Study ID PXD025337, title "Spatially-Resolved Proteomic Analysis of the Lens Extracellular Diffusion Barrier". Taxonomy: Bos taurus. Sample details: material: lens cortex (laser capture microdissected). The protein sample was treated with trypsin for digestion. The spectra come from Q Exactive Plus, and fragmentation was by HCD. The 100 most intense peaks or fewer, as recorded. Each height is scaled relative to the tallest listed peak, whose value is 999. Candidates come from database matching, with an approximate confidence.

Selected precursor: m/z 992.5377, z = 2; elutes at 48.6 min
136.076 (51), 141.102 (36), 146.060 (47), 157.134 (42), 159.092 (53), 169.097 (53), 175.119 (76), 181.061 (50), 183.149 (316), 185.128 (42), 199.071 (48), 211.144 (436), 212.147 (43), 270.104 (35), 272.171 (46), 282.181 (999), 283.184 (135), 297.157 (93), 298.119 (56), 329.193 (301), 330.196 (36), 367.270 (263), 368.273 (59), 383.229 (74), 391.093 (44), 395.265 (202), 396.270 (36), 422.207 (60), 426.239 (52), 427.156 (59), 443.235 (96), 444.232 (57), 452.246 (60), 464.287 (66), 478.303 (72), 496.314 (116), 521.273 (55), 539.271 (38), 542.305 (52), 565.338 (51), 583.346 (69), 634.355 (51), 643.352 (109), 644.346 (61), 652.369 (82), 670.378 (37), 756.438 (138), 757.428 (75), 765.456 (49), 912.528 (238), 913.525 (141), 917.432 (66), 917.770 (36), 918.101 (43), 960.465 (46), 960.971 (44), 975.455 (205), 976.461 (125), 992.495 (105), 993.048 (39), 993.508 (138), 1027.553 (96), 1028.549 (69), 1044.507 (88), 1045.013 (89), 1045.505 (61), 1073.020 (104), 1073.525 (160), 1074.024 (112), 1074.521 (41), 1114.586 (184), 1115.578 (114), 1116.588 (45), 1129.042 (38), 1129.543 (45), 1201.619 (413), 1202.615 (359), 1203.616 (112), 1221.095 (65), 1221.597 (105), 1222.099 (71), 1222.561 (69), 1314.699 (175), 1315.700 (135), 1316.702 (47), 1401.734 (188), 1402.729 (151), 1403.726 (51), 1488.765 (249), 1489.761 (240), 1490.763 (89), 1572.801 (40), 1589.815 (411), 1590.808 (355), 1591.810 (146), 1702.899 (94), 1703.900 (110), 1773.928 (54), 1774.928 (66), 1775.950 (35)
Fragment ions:
y1 175.12
y2 272.17
y3 329.19
y4 443.24
y5 542.31
y6 643.35
y7 756.44
y9 912.53
y10 1027.55
y11 1114.59
y12 1201.62
y13 1314.70
y14 1401.73
y15 1488.77
y16 1589.82
y17 1702.90
y18 1773.93
b2 211.14
b3 282.18
b4 395.27
b5 496.31
b6 583.35
b7 670.38
y16-NH3 1572.80
b5-H2O 478.30
b6-H2O 565.34
b7-H2O 652.37
b8-H2O 765.46
a2 183.15
a4 367.27
int. LA-CO 157.13
int. LA 185.13
b2 13C 212.15
b3 13C 283.18
y3 13C 330.20
a4 13C 368.27
b4 13C 396.27
y9 13C 913.53
y10 13C 1028.55
y12 13C 1202.62
y12 13C2 1203.62
y13 13C 1315.70
y13 13C2 1316.70
y14 13C 1402.73
y14 13C2 1403.73
y15 13C 1489.76
y15 13C2 1490.76
y16 13C 1590.81
y16 13C2 1591.81
y17 13C 1703.90
y18 13C 1774.93
Proposed peptides:
  PLAITSSLSSDGVLTVNGPR 99%
Chemical formula: C85H146N24O30
Calculated mass: 1983.0637 Da
Precursor error: -1.4 ppm
Backbone bonds with an ion: 17 of 19
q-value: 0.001
Organism: Bos taurus
Residues whose order the peaks leave open: P1-L2, G12-V13